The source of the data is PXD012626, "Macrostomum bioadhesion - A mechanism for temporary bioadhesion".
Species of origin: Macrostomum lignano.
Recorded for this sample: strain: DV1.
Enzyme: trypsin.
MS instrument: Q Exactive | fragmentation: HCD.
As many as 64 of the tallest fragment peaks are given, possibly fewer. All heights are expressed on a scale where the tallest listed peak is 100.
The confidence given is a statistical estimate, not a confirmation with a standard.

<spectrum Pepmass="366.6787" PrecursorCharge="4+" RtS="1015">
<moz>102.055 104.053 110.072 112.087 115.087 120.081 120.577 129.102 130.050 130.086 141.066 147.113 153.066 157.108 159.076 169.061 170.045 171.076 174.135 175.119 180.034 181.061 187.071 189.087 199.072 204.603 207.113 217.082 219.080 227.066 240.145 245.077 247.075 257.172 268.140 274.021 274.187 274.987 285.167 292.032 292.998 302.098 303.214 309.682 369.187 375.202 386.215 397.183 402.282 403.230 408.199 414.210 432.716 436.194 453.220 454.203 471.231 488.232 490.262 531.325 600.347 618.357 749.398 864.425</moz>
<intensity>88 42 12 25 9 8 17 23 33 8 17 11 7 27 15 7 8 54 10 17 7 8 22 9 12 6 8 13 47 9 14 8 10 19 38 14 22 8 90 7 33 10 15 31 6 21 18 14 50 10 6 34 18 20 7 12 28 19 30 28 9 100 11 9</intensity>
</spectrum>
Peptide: RQEGEDMSEVRK
ID confidence: 0.99
Other contenders: none in contention
PTMs: none | Chemical formula: C57H98N20O23S | Calculated mass: 1462.6834 Da | Matched intensity: 69% | Bonds covered: 10 of 11 | Residues whose order the peaks leave open: R1-Q2
What each peak is: 102.06 imm(E), 104.05 imm(M), 112.09 imm(R-NH3), 129.10 y1-H2O, 130.09 y1-NH3, 147.11 y1, 159.08 int. EG-CO, 169.06 int. EG-H2O, 187.07 int. EG, 189.09 int. SE-CO, 199.07 int. SE-H2O, 217.08 int. SE, 219.08 int. MS, 227.07 int. ED-H2O, 245.08 int. ED, 247.08 int. DM, 257.17 a2, 268.14 b2-NH3, 285.17 b2, 302.10 int. GED, 303.21 y2, 309.68 y5^2, 375.20 y6^2, 386.22 a3, 397.18 b3-NH3, 402.28 y3, 414.21 b3, 432.72 y7^2, 453.22 b4-H2O, 454.20 b4-NH3, 471.23 b4, 488.23 y8-H2O^2, 531.33 y4, 600.35 y5-H2O, 618.36 y5, 749.40 y6, 864.43 y7